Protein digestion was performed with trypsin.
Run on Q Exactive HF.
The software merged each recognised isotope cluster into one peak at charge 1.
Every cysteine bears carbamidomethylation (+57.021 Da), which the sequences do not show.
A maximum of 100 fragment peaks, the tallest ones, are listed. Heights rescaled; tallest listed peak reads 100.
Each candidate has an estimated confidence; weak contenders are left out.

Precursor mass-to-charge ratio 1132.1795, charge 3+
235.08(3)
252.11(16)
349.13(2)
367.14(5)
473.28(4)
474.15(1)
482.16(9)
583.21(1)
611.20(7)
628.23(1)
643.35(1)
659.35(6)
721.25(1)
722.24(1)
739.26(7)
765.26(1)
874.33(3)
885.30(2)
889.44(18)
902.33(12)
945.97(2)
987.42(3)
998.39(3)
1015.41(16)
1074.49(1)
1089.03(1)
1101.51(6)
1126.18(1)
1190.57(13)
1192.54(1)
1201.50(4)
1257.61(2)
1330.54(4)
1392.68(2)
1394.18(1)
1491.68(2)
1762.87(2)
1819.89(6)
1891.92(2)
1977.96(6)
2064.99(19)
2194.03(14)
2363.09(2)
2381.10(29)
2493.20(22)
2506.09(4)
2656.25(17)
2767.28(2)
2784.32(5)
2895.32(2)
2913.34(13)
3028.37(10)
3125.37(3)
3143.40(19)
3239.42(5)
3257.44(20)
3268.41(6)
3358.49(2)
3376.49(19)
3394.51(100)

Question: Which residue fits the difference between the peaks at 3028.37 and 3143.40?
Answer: A gap of 115.03 fits aspartate (D), residue mass 115.03.

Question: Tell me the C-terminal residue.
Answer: Arginine, written R.

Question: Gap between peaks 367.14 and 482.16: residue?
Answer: Taking the difference yields 115.02, in agreement with aspartate (D), residue mass 115.03.

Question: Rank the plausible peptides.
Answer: HNDDEQYIWESSAGGTFSIRPDTEGEQLGR, near certain

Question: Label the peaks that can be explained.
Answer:
b2-NH3 235.08
b2 252.11
b3-H2O 349.13
b3 367.14
y4 473.28
NDDE internal 474.15
b4 482.16
a5 583.21
b5 611.20
y6 659.35
b6-H2O 721.25
b6-NH3 722.24
b6 739.26
a7 874.33
b7-NH3 885.30
y8 889.44
b7 902.33
y18^2+ 945.97
a8 987.42
b8-NH3 998.39
b8 1015.41
y10 1101.51
precursor-H2O^3+ 1126.18
y22^2+ 1190.57
b9 1201.50
y11 1257.61
b10 1330.54
y16 1762.87
y17 1819.89
y19 1977.96
y20 2064.99
y21 2194.03
y22-NH3 2363.09
y23 2493.20
b22 2506.09
y24 2656.25
y25-NH3 2767.28
y25 2784.32
y26 2913.34
y27 3028.37
y28 3143.40
y29-H2O 3239.42
y29 3257.44
precursor 3394.51

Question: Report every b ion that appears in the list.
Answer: b2, b3, b4, b5, b6, b7, b8, b9, b10 and b22.

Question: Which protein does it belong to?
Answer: Histidine kinase/HSP90-like ATPase domain-containing protein (BJF96_g10073, A0AA44W839), residues 139 to 168 (shared; other genes: 1).

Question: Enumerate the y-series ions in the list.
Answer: y4, y6, y8, y10, y11, y16, y17, y18, y19, y20, y21, y22, y23, y24, y25, y26, y27, y28 and y29.